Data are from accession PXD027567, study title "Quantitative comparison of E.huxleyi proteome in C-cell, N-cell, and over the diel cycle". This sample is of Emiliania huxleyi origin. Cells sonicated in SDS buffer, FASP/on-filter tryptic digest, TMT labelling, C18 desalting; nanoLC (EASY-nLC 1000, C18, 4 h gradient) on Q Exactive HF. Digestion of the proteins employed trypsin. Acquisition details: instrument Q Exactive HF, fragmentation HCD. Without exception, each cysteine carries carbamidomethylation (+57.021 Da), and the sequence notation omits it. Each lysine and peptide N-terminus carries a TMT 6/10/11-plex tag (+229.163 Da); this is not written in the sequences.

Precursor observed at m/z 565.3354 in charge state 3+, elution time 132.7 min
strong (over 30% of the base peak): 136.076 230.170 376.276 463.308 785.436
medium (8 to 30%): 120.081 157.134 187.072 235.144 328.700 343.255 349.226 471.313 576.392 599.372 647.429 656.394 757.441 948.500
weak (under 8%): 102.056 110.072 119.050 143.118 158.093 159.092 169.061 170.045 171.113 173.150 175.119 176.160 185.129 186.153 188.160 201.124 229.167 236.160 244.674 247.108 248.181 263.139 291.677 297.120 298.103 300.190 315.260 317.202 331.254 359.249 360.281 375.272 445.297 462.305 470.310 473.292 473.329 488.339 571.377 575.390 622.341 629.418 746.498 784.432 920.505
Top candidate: LQQGEYVALSK
Reliability: almost certain
Molecular formula: C71[13C]8H130N16[15N]2O22 | Precursor error: +1.6 ppm | Share of listed intensity explained: 81% | Bond coverage: 10 of 10 | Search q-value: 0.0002 | Measured neutral mass: 1692.984 Da
Matched peaks: immonium E (102.056), immonium Y (136.076), internal-VA-CO (143.118), internal-AL-CO (157.134), internal-GE-H2O (169.061), internal-VA (171.113), internal-AL (185.129), internal-GE (187.072), internal-LS (201.124), whole tag (230.170), internal-YV-CO (235.144), internal-YV (263.139), a1+ (315.260), b1+ (343.255), y1-NH3+ (359.249), y1+ (376.276), y2-H2O+ (445.297), y2+ (463.308), b2+ (471.313), a3+ (571.377), y3+ (576.392), b3+ (599.372), y4-H2O+ (629.418), y4+ (647.429), b4+ (656.394), y5+ (746.498), a5+ (757.441), b5+ (785.436), a6+ (920.505), b6+ (948.500)